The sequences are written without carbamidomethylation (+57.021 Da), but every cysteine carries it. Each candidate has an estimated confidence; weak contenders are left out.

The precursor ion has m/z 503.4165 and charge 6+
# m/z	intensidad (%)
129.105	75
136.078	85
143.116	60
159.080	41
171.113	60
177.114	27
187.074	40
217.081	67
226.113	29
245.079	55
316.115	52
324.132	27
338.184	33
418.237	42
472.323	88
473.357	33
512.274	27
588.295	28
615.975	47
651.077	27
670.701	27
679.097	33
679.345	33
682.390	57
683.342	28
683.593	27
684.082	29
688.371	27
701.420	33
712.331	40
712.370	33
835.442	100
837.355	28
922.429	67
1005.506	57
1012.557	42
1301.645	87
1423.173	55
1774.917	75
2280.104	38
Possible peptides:
#1 VADEAIHEAAYALDKYQDSKDVADHLK, probability 0.90
Modifications: none
Formula: C132H203N35O46
Calculated monoisotopic mass: 3014.4621 Da
Mass error: -2.3 ppm
Bonds covered: 7 of 26
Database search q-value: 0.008
Neutral mass: 3014.455 Da
Residues the ladder does not order: V1-A2, D3-H7, E8-Y11, L13-D18, S19-D21, V22-A23, D24-K27
Identified fragments: y1-H2O at 129.105, imm. Y at 136.078, a2 at 143.116, b2 at 171.113, int ADE at 316.115, int ADH at 324.132, y9^3+ at 338.184, y4 at 512.274, y16^3+ at 615.975, y6 at 682.390, y9 at 1012.557, b24-NH3^2+ at 1301.645, y25^2+ at 1423.173, y15 at 1774.917, y20 at 2280.104

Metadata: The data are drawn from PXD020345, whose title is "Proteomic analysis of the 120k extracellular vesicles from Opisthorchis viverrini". The sample material stems from Opisthorchis viverrini. Experimental condition: material: 120k extracellular vesicles from adult worm excretory/secretory products; medium: RPMI 1640 with 1% glucose; extract: intravesicular cargo proteins (sonication release); fraction: gel slice 5. The peptides result from digestion with trypsin. The measurements were made on TripleTOF 6600.